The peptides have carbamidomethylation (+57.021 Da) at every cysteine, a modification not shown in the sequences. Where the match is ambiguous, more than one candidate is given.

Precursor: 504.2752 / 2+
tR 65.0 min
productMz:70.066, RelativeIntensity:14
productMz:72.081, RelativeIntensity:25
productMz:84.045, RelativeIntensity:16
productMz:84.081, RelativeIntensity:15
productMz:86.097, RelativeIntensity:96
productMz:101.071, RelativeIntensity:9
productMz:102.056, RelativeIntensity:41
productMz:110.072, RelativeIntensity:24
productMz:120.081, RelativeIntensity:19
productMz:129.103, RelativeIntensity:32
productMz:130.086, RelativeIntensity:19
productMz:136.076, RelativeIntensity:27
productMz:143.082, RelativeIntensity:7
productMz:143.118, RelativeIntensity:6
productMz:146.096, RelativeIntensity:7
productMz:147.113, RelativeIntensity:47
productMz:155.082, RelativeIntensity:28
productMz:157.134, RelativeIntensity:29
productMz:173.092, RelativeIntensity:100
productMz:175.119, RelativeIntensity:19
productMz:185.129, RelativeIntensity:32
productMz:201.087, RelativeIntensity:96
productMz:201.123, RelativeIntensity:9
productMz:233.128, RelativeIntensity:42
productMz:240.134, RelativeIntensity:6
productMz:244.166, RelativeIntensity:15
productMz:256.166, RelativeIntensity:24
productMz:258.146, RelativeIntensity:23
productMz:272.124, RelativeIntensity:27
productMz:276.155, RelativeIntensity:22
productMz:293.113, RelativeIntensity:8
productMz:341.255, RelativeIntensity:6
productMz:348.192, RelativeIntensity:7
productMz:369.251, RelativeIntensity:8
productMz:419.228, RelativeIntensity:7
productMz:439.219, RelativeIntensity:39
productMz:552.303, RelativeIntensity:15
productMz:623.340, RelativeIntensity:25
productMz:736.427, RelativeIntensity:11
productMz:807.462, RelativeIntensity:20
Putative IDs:
1) AEALAIYEK [99%]
Elemental formula: C46H74N10O15 | Precursor error: +2.3 ppm | Intensity explained: 76% | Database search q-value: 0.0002 | Protein's organism: Caenorhabditis elegans | Residues whose order the peaks leave open: A1-E2
Matched peaks: 173.09 (a2) | 86.10 (L/I immonium) | 201.09 (b2) | 147.11 (y1) | 102.06 (E immonium) | 439.22 (y3) | 129.10 (y1-H2O) | 185.13 (int AL) | 157.13 (int AL-CO) | 136.08 (Y immonium) | 272.12 (b3) | 623.34 (y5) | 256.17 (int ALA) | 258.15 (y2-H2O) | 276.16 (y2) | 807.46 (y7) | 130.09 (y1-NH3) | 84.05 (E-H2O immonium) | 84.08 (K-NH3 immonium) | 552.30 (y4) | 736.43 (y6) | 369.25 (int ALAI) | 293.11 (int YE) | 348.19 (int AIY)

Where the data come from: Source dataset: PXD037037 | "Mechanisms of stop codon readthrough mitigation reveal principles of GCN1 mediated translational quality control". The study covers Caenorhabditis elegans and Homo sapiens. Protein digestion was performed with trypsin. Setup: Q Exactive HF, HCD.